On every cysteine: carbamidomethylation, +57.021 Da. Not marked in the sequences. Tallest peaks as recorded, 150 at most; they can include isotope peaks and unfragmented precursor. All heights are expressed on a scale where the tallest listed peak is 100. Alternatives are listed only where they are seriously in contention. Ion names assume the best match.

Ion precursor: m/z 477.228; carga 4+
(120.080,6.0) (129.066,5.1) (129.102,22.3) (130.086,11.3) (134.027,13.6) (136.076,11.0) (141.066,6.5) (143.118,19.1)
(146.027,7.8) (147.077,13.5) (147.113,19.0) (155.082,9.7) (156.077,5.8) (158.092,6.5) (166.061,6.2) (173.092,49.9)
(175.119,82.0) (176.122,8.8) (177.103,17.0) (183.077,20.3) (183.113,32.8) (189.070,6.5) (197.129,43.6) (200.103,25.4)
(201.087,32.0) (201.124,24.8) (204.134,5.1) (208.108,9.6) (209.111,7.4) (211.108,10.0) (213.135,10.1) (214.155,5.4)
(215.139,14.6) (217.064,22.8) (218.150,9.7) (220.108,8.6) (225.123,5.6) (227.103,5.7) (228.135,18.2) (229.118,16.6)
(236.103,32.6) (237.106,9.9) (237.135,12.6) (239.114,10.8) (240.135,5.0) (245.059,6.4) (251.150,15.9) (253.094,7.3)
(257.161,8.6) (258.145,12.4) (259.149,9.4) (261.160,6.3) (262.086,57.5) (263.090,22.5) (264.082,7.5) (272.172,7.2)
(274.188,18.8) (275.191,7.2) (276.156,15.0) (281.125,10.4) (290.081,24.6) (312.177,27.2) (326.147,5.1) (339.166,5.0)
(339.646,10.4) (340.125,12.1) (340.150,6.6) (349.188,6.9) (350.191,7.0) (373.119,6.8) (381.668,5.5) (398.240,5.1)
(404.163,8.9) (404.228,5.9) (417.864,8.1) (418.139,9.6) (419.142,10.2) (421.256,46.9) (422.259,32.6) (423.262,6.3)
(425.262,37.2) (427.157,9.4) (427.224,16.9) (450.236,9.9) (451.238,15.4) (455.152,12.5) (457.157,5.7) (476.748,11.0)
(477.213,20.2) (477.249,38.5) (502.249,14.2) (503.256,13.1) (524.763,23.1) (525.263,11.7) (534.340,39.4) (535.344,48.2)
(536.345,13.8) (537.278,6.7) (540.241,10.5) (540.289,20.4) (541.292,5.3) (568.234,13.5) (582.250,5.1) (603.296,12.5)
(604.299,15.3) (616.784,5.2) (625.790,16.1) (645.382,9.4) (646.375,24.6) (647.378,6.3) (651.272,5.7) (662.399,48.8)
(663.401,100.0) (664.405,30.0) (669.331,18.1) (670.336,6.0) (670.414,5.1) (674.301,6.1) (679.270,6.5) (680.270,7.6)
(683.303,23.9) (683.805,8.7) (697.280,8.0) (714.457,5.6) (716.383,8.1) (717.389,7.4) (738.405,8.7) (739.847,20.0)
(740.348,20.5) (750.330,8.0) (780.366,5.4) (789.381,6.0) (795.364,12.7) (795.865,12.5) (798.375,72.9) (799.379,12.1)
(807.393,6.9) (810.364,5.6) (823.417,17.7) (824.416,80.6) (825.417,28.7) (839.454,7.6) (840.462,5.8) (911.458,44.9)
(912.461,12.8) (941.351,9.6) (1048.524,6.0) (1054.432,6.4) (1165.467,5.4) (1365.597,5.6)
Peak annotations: y1 (175.119) | y2 (312.177) | y3 (425.262) | y3++ (213.135) | y4 (540.289) | y5 (669.331) | y6 (798.375) | y7 (911.458) | y8 (1048.524) | y8++ (524.763) | y10++ (625.790) | y11 (1365.597) | y11++ (683.303) | y12++ (739.847) | b2 (200.103) | y1-NH3 (158.092) | y6-H2O (780.366) | y10-H2O++ (616.784) | y11-H2O++ (674.301) | y13-H2O++ (795.364) | b2-NH3 (183.077) | int(SDH) (340.125) | int(DSDH) (455.152) | y1 isotope (176.122) | y8++ isotope (525.263) | y4 isotope (541.292) | y5 isotope (670.336) | y11++ isotope (683.805) | y12++ isotope (740.348) | y13-H2O++ isotope (795.865) | y6 isotope (799.379) | y7 isotope (912.461)
Peptide call: AQVQ[+0.9840]LDSDHLEEDIHR - leaning, 65%; AQ[+0.9840]VQLDSDHLEEDIHR - doubtful, 25%; AQVQLDSDHLEEDIHR selected as M+1 - doubtful, 10%
Source protein: Neurofilament medium polypeptide (NEFM, P07197)

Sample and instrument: The sample under study is from Homo sapiens. Conditions of this sample: clinical group: histologically normal; time: fetal; material: brain; extract: basic reversed-phase peptide fractionation; method: basic reversed-phase fractionation, LTQ Orbitrap Elite; fraction: 05. Peptides were produced with trypsin as the protease. How were the ions fragmented? By HCD.